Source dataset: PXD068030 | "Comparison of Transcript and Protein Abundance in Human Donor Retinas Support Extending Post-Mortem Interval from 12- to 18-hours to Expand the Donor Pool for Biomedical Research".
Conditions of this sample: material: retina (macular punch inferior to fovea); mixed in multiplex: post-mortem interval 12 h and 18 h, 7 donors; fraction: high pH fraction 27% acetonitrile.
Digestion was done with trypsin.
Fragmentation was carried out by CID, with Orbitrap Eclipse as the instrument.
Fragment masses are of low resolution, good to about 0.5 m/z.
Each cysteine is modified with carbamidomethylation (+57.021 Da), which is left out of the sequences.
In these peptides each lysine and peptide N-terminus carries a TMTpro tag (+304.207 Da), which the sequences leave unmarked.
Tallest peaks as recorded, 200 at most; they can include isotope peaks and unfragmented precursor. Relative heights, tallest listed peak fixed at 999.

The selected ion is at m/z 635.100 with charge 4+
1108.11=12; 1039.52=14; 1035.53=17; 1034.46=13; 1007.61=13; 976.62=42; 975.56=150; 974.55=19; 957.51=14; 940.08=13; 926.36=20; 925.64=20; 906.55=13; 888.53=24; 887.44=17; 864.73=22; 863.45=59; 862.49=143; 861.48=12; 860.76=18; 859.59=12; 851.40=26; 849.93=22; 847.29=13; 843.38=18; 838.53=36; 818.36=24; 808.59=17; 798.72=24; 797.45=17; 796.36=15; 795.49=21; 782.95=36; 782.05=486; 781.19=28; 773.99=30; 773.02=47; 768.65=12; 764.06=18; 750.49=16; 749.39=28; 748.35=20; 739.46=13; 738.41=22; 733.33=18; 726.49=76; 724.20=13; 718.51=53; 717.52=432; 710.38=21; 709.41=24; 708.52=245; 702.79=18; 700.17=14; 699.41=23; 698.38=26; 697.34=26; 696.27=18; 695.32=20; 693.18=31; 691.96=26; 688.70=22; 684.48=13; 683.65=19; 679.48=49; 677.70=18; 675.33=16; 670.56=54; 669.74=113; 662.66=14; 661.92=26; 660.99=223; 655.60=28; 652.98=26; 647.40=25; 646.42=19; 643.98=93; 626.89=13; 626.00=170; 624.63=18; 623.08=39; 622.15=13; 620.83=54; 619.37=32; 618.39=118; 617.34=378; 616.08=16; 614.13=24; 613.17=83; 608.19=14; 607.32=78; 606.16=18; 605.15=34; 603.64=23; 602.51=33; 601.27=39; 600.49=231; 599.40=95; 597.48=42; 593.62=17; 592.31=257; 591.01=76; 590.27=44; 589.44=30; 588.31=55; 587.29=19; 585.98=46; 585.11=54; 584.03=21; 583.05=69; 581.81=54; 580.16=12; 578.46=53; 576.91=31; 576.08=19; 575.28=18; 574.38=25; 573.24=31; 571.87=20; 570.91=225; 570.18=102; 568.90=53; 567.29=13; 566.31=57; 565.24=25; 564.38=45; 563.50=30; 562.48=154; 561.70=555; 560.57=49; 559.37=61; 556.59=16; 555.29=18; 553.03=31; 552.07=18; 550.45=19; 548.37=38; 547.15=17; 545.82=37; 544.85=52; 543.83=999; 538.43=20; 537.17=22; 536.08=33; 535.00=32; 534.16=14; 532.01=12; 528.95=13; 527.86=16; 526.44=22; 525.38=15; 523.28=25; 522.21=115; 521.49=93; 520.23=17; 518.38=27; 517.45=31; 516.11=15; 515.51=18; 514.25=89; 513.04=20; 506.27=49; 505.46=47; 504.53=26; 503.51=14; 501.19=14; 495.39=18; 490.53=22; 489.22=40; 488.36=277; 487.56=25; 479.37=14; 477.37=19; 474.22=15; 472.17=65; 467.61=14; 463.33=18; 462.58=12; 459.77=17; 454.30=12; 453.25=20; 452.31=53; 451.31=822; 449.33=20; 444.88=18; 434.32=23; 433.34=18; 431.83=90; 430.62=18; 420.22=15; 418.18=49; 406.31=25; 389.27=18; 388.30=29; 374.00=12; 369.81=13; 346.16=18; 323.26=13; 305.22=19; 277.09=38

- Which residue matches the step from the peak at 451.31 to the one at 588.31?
  For a gap of 137.00, the match is histidine (H), with residue mass 137.06.

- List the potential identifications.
  SLEDLIFESLPENASHK 99%

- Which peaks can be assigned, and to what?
  431.83  b5++
451.31  y1
452.31  y1 iso1
488.36  b6++ or b2-NH3
543.83  y7++
588.31  y2
600.49  y8++
617.34  b8-H2O++
643.98  y9++
660.99  b9-H2O++
669.74  b9++
708.52  y10++
717.52  b10-H2O++
749.39  b4
750.49  b4 iso1
782.05  y11++
862.49  b5
863.45  b5 iso1
975.56  b6 or b15++

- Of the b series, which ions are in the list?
  b4, b5 and b9.

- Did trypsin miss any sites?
  It has none.

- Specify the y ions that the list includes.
  y1, y2, y7, y8, y9, y10 and y11.